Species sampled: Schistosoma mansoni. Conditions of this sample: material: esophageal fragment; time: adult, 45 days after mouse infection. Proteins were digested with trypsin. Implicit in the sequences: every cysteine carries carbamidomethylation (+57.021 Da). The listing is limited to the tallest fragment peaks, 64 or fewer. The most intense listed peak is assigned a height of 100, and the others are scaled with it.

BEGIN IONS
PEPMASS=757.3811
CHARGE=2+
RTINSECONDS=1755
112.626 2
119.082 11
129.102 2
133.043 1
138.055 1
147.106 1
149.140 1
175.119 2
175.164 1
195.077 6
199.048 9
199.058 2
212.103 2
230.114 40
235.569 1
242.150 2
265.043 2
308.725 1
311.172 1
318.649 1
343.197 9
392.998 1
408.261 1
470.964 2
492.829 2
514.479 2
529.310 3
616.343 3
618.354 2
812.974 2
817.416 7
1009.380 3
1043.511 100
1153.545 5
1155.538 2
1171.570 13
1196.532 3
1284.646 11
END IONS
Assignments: 175.119 [y1 +R]; 529.310 [y5]; 616.343 [y6 +S]; 817.416 [y8 +SN]; 1043.511 [y10 +PE]; 1171.570 [y11 +Q]; 1284.646 [y12 +I]; 230.114 [b2 +TQ]; 343.197 [b3 +I]; 212.103 [b2-H2O]; 242.150 [int QI]
Possible peptides:
1) TQIQPESNSPSGIR | 99%
Mods: none; Formula: C62H104N20O24; Error: -3.7 ppm; Cleavages seen: 7 of 13; Organism: Schistosoma mansoni; Observed mass: 1512.748 Da; Residues the ladder does not order: T1-Q2, P5-E6, S7-N8, P10-I13